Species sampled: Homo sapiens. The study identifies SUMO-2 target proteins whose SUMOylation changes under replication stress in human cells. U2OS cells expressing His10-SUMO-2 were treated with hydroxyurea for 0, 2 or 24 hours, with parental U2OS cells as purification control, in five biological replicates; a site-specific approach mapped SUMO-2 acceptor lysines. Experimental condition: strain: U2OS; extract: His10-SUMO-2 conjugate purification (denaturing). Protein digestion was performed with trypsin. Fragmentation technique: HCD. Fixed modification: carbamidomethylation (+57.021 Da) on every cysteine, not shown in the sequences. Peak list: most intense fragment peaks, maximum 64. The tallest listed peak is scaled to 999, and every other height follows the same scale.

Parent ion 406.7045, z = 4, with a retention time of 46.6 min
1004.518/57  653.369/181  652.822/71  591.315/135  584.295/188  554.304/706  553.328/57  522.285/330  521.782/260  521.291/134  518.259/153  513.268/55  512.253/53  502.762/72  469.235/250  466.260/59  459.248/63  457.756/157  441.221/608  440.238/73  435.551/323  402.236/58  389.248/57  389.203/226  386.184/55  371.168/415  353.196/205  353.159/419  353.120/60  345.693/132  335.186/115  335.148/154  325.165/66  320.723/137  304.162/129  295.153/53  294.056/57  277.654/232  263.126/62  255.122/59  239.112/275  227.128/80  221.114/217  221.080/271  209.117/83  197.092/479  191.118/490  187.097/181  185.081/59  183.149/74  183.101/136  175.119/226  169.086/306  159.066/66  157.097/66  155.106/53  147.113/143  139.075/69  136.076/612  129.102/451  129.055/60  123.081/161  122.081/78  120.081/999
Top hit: AFTHYSTYVLHER (prob. 99%)
PTMs: none
Formula: C75H106N20O21
Explained intensity: 48%
From protein: Zinc finger protein 460 (ZNF460, Q14592)
Protein positions: 372-384
Organism: Homo sapiens
Precursor neutral mass: 1622.789 Da
Stretches of unproven order: T7-Y8
Fragment annotation:
1004.518/57 [y8]  653.369/181 [y5]  652.822/71 [y10^2]  591.315/135 [none]  584.295/188 [y9^2]  554.304/706 [y4]  553.328/57 [none]  522.285/330 [none]  521.782/260 [none]  521.291/134 [none]  518.259/153 [y12^3]  513.268/55 [none]  512.253/53 [none]  502.762/72 [y8^2]  469.235/250 [y11^3]  466.260/59 [none]  459.248/63 [y7^2]  457.756/157 [none]  441.221/608 [y3]  440.238/73 [none]  435.551/323 [y10^3]  402.236/58 [none]  389.248/57 [none]  389.203/226 [none]  386.184/55 [int. FTH]  371.168/415 [none]  353.196/205 [none]  353.159/419 [none]  353.120/60 [none]  345.693/132 [none]  335.186/115 [none]  335.148/154 [none]  325.165/66 [none]  320.723/137 [none]  304.162/129 [y2]  295.153/53 [none]  294.056/57 [none]  277.654/232 [y4^2]  263.126/62 [none]  255.122/59 [none]  239.112/275 [int. TH]  227.128/80 [none]  221.114/217 [y3^2]  221.080/271 [none]  209.117/83 [none]  197.092/479 [none]  191.118/490 [a2]  187.097/181 [none]  185.081/59 [none]  183.149/74 [none]  183.101/136 [none]  175.119/226 [y1]  169.086/306 [none]  159.066/66 [none]  157.097/66 [none]  155.106/53 [none]  147.113/143 [none]  139.075/69 [none]  136.076/612 [immonium Y]  129.102/451 [none]  129.055/60 [none]  123.081/161 [none]  122.081/78 [none]  120.081/999 [immonium F]